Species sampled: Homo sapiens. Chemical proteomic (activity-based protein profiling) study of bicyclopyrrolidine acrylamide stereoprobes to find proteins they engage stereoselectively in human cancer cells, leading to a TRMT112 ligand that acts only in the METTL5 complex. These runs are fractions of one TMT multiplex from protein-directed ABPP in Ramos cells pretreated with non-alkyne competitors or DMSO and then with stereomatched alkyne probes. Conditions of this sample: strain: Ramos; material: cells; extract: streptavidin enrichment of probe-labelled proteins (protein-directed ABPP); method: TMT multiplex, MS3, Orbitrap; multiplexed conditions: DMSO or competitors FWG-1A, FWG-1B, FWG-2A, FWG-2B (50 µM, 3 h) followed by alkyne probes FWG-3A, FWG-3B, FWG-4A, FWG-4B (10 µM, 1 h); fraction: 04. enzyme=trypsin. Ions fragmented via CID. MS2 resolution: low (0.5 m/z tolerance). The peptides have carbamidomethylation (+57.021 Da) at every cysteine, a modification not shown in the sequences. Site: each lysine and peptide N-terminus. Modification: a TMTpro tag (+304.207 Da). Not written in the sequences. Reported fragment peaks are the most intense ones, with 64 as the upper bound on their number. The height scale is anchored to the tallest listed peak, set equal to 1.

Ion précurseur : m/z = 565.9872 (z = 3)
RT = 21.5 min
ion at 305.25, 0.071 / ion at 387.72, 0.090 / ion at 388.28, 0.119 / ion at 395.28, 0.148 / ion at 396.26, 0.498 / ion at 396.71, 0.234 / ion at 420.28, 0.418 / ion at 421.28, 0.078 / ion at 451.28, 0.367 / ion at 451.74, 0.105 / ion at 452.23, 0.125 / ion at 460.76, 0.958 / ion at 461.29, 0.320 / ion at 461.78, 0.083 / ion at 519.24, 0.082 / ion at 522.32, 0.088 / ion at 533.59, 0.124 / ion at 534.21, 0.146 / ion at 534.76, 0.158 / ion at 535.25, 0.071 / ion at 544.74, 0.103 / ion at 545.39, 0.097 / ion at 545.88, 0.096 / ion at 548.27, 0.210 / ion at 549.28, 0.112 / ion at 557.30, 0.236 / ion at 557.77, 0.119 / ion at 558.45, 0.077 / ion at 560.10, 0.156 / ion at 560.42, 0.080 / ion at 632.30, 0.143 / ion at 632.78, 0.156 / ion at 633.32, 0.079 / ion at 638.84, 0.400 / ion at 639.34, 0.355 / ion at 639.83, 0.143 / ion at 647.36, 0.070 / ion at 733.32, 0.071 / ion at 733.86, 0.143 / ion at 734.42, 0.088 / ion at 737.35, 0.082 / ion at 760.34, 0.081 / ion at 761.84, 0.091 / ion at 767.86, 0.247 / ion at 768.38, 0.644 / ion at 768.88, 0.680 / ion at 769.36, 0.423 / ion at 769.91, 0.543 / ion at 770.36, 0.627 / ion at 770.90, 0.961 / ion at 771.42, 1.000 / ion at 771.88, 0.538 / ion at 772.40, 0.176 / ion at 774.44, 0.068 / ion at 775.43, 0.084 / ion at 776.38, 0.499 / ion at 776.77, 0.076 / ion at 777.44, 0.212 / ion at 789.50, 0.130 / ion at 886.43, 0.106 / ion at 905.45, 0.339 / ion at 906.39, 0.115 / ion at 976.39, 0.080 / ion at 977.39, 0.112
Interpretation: DVGAEEPSRK (confidence 99%)
PTMs: only the fixed ones
Molecular formula: C60[13C]14H124N16[15N]4O24
Calculated mass: 1694.9448 Da
Intensity explained: 29%
Backbone bonds with an ion: 7 of 9
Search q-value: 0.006
Protein: ATPase family AAA domain-containing protein 5 (ATAD5, Q96QE3)
Protein positions: 1287-1296
Peak identities:
460.76 y_5^2+
776.38 b_5
396.26 y_4^2+
420.28 b_1
638.84 y_9^2+
451.28 y_1
905.45 b_6
548.27 a_3
560.10 prec-H2O^3+
906.39 b_6 iso1
545.39 b_8^2+
519.24 b_2
421.28 b_1 iso1
647.36 b_4
774.44 y_4-NH3